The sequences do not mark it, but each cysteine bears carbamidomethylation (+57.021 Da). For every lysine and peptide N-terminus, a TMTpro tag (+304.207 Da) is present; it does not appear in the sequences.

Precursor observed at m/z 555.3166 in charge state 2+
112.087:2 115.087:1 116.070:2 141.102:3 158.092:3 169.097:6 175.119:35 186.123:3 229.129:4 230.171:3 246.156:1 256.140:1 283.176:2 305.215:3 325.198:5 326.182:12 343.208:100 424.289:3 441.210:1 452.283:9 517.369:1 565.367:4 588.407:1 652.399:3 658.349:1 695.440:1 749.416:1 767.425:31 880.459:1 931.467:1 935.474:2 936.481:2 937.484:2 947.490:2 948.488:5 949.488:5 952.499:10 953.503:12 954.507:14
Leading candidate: FLSDPAR 99%
Elemental formula: C44[13C]7H81N11[15N]2O14 | Calculated monoisotopic mass: 1108.6201 Da | Precursor mass error: -1.4 ppm | Share of listed intensity explained: 76% | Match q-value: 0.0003 | Precursor neutral mass: 1108.619 Da | Stretches of unproven order: none
Annotated peaks:
  175.119 y1+ +R
  246.156 y2+ +A
  343.208 y3+ +P
  658.349 y6+ +LSD
  452.283 b1+ +F
  565.367 b2+ +L
  652.399 b3+ +S
  767.425 b4+ +D
  158.092 y1-NH3+
  229.129 y2-NH3+
  325.198 y3-H2O+
  326.182 y3-NH3+
  441.210 y4-NH3+
  749.416 b4-H2O+
  424.289 a1+
  141.102 internal PA-CO
  169.097 internal PA
  112.087 imm(R-NH3)
  305.215 cleaved tag

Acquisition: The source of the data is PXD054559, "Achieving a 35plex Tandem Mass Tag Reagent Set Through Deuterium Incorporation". Organism: Homo sapiens. Recorded for this sample: material: cells. Proteins were cut into peptides with trypsin. Fragment ions were generated by HCD.